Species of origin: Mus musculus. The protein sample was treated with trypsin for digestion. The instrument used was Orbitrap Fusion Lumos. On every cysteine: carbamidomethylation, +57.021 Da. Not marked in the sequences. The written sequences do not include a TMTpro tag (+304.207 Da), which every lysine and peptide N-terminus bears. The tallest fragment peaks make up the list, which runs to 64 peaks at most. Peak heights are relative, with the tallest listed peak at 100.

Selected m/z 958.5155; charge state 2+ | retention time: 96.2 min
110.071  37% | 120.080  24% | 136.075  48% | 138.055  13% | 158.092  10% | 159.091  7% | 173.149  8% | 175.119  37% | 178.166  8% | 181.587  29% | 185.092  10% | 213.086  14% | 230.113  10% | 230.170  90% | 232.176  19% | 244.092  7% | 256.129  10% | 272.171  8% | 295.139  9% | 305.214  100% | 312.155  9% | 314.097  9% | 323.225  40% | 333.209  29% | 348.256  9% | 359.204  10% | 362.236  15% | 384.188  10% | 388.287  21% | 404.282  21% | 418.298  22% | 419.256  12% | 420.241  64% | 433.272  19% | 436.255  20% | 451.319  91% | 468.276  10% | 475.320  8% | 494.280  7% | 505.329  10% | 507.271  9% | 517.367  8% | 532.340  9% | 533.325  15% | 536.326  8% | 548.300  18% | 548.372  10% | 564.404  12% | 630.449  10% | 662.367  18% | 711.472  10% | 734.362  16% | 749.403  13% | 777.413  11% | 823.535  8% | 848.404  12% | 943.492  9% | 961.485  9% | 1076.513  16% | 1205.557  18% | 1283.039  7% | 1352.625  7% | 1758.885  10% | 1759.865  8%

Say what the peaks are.
451.319 is y1 +K | 564.404 is y2 +L | 711.472 is y3 +F | 362.236 is b1 +G | 419.256 is b2 +G | 548.300 is b3 +E | 734.362 is b5 +AD | 848.404 is b6 +N | 961.485 is b7 +L | 1076.513 is b8 +D | 1205.557 is b9 +E | 1352.625 is b10 +F | 120.080 is imm(F) | 305.214 is cleaved tag

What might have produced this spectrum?
* GGEADNLDEFLK: 0.99

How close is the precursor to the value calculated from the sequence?
Theory gives m/z 958.5165; the error is then -1.0 ppm.

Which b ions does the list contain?
b1, b2, b3, b5, b6, b7, b8, b9 and b10.